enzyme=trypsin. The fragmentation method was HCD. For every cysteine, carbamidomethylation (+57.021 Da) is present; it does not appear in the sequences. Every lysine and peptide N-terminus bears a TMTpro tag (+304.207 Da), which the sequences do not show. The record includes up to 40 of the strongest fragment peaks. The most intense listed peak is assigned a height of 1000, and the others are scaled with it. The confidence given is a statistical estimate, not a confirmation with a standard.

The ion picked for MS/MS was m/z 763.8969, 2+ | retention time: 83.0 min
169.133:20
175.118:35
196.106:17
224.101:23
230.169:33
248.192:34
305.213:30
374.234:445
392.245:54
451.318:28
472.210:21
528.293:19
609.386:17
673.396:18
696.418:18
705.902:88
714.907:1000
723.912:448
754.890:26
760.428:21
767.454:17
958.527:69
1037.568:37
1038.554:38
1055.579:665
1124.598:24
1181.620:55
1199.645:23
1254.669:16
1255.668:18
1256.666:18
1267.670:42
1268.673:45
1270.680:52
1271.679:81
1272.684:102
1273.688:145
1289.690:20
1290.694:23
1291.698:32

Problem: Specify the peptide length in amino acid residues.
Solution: 11 amino acid residues.

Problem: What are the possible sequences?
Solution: S[+79.9663]PPTSGLQSLR (99%)

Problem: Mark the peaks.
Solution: y1 at 175.118, whole tag at 305.213, b1 at 472.210, y10++ at 528.293, y6 at 673.396, parent-H3PO4++ at 714.907, parent-H2O++ at 754.890, y7 at 760.428, y9 at 958.527, y10-H2O at 1037.568, y10-NH3 at 1038.554, y10 at 1055.579

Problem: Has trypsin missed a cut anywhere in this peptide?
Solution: None were missed.